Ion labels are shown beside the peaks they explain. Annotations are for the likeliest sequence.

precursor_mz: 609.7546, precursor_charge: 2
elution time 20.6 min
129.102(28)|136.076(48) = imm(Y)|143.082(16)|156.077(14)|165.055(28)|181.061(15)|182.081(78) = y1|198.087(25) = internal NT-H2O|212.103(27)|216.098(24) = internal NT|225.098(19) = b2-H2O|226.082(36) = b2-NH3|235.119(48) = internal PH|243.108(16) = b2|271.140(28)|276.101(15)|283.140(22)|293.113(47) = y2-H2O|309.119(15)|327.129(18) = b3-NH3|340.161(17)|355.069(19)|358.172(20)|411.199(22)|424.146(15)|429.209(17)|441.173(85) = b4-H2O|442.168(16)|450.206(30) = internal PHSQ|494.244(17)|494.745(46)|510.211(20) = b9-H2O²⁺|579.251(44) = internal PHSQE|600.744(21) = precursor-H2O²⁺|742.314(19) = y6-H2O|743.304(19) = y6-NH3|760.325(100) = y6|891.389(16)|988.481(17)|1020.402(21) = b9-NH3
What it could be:
1. QNTDPHSQEY - very likely, 90%
Elemental formula: C50H71N15O21 | Calculated monoisotopic mass: 1217.4949 Da | Precursor error: -0.2 ppm | Bonds covered: 3 of 9 | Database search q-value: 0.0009 | Peptide ends: one end was not made by the enzyme

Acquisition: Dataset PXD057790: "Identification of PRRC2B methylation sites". Derived from Homo sapiens. The sample: strain: HEK 293T; extract: chymotrypsin digest. The peptides come from proteins digested with chymotrypsin. Mass spectrometer: Q Exactive. Fragmentation method: HCD.